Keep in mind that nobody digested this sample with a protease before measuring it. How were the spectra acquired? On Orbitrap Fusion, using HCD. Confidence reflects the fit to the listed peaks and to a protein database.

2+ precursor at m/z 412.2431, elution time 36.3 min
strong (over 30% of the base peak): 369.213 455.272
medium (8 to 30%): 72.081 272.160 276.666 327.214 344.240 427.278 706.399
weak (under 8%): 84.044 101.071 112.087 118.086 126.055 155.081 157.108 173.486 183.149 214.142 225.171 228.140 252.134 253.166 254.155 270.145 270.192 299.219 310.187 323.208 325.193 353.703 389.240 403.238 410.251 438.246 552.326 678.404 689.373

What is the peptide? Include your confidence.
RLGQPPGV (almost certain, 99%)

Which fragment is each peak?
118.086 is y1 +V, 272.160 is y3 +PG, 369.213 is y4 +P, 270.192 is b2 +RL, 327.214 is b3 +G, 455.272 is b4 +Q, 228.140 is b4^2, 552.326 is b5 +P, 276.666 is b5^2, 325.193 is b6^2 +P, 706.399 is b7 +G, 353.703 is b7^2, 253.166 is b2-17, 310.187 is b3-17, 438.246 is b4-17, 689.373 is b7-17, 299.219 is a3, 427.278 is a4, 678.404 is a7, 403.238 is precursor-18^2, 155.081 is internal-PG, 252.134 is internal-PPG, 72.081 is imm V, 84.044 is imm Q-17, 101.071 is imm Q, 112.087 is imm R-17

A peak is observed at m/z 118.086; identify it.
The ion observed at m/z 118.086 is y1. It represents the last residue (V), charge 1+.

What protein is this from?
Serine/threonine-protein phosphatase 6 regulatory subunit 1 (PPP6R1, Q9UPN7), residues 655 to 662.

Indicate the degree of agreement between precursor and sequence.
The error is +0.6 ppm, given a calculated m/z of 412.2429.